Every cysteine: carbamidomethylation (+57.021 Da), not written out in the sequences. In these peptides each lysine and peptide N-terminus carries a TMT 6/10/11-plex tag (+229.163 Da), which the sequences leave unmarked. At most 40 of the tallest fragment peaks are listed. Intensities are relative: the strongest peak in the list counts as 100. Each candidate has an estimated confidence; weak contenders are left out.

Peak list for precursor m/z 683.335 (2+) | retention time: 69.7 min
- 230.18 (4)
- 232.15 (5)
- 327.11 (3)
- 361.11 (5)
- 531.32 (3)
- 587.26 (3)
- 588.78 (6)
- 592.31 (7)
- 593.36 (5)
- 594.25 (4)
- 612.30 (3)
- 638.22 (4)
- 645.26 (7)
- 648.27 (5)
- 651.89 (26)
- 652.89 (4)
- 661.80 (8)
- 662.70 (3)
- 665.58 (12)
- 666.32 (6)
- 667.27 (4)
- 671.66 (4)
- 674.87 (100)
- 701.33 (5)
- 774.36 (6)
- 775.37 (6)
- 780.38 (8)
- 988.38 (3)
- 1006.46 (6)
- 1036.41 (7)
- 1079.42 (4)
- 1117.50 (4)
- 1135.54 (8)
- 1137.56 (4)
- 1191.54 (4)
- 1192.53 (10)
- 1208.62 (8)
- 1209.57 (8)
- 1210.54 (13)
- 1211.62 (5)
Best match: TANEECGSLR - fairly high
Modified residues: only the fixed ones
Calculated monoisotopic mass: 1364.6557 Da
Protein's organism: Rattus norvegicus
Order not shown by the fragments: T1-E4, C6-L9
Explained peaks:
m/z 361.11: y6++
m/z 592.31: y5+
m/z 645.26: b4+
m/z 774.36: b5+
m/z 1191.54: b9+

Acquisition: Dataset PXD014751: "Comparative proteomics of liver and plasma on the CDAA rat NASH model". Sample origin: Rattus norvegicus. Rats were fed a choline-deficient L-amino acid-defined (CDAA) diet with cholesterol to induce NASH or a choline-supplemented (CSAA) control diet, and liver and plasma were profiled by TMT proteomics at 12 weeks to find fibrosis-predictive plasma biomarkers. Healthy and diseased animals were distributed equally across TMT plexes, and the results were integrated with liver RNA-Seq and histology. Conditions of this sample: strain: Han Wistar (RjHan:WI); time: 12 weeks on diet; diet: CDAA and CSAA animals mixed in one TMT plex. Proteolysis was carried out with trypsin. Precursors were fragmented using CID; instrument: Orbitrap Fusion Lumos. Expect fragment mass errors of up to 0.5 m/z.